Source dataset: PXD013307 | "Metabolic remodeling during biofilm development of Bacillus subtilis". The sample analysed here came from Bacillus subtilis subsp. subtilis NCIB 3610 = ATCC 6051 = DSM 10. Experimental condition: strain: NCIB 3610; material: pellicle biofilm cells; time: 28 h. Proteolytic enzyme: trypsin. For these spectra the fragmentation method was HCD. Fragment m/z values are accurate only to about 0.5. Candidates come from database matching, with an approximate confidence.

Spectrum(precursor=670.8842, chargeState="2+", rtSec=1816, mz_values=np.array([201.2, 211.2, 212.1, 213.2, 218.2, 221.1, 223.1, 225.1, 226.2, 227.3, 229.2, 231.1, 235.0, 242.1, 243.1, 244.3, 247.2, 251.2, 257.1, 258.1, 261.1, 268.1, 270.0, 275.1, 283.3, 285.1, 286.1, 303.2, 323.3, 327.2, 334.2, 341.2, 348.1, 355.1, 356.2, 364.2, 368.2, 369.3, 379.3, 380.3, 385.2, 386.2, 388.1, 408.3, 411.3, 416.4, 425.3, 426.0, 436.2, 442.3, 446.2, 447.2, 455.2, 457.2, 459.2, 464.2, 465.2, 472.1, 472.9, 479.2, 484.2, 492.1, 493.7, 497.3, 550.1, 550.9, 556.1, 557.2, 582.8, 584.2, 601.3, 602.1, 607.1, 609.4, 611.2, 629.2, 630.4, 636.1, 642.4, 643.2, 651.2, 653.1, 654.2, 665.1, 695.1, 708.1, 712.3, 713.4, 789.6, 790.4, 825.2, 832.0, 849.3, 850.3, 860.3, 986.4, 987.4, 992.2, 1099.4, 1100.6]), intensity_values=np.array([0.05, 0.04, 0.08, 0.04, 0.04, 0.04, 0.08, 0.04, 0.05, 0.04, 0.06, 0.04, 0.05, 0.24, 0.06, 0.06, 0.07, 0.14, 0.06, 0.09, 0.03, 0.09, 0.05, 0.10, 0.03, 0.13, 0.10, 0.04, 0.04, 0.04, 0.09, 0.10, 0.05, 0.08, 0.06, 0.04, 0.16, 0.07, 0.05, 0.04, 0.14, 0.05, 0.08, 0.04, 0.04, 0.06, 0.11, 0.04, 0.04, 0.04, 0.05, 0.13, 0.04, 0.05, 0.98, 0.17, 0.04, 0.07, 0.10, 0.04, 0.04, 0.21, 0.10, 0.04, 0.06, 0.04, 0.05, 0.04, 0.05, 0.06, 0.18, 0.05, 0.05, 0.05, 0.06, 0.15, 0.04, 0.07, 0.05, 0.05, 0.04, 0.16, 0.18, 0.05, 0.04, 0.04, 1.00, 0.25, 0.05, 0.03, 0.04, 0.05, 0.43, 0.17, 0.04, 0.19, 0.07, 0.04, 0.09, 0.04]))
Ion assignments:
m/z 242.1: b3
m/z 327.2: a4
m/z 355.1: b4
m/z 368.2: y3-NH3
m/z 385.2: y3
m/z 386.2: y3 13C
m/z 425.3: y7++
m/z 464.2: a5
m/z 484.2: y4
m/z 492.1: b5
m/z 493.7: y8++
m/z 611.2: b6-H2O
m/z 629.2: b6
m/z 712.3: y6
m/z 713.4: y6 13C
m/z 849.3: y7
m/z 850.3: y7 13C
m/z 986.4: y8
m/z 987.4: y8 13C
m/z 1099.4: y9
Call: GAILHHPMVPIR
Conf.: 0.99
Lower-ranked matches: -
PTMs: none | Molecular formula: C61H101N19O13S | Bond coverage: 6 of 11 | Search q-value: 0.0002 | Protein: Putative hydrolase MhqD (mhqD, O34842) | Residues: 119-130 | Species: Bacillus subtilis | Order not shown by the fragments: G1-I3, P7-M8, P10-R12